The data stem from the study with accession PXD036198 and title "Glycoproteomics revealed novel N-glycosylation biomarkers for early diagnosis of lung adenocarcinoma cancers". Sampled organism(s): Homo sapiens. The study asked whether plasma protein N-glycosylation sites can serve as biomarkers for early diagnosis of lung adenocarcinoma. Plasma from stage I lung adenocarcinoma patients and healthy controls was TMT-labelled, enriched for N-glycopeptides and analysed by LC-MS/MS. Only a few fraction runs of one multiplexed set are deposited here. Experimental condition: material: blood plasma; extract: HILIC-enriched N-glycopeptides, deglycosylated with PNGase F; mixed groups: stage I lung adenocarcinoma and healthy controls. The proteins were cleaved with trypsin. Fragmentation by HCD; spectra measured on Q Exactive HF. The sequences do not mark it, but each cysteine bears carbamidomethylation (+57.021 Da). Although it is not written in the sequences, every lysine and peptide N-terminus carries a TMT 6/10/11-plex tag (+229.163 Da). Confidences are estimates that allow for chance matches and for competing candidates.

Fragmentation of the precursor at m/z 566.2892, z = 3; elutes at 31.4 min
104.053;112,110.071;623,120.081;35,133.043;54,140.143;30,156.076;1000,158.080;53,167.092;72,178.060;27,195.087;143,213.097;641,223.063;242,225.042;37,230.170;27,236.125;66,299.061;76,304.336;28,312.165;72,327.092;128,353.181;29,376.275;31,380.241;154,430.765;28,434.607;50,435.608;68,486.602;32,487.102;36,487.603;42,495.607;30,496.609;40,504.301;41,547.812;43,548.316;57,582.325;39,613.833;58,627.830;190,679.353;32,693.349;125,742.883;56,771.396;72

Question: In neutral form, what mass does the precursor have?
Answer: The neutral mass is 1695.846 Da, from (m/z − 1.00728) × 3.

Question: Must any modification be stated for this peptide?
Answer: The answer is no.

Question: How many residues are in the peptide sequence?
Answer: Number of residues: 11.

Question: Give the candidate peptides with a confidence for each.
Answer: KGDTFSCMVGH, almost certain, 99%

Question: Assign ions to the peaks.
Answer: 156.076 [y1] | 213.097 [y2] | 312.165 [y3] | 380.241 [b3++] | 430.765 [b4++] | 504.301 [b5++] | 547.812 [b6++] | 627.830 [b7++] | 693.349 [b8++] | 742.883 [b9++] | 771.396 [b10++] | 195.087 [y2-H2O] | 104.053 [M immonium] | 110.071 [H immonium] | 120.081 [F immonium] | 133.043 [C(cam) immonium] | 230.170 [whole tag] | 548.316 [b6++ iso1]

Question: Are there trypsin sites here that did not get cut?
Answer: n = 1; after K1.

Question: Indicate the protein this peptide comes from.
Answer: Immunoglobulin heavy constant alpha 1 (IGHA1, P01876), residues 307 to 317.

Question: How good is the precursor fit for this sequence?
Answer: m/z calculated: 566.2899. Resulting error: -1.2 ppm.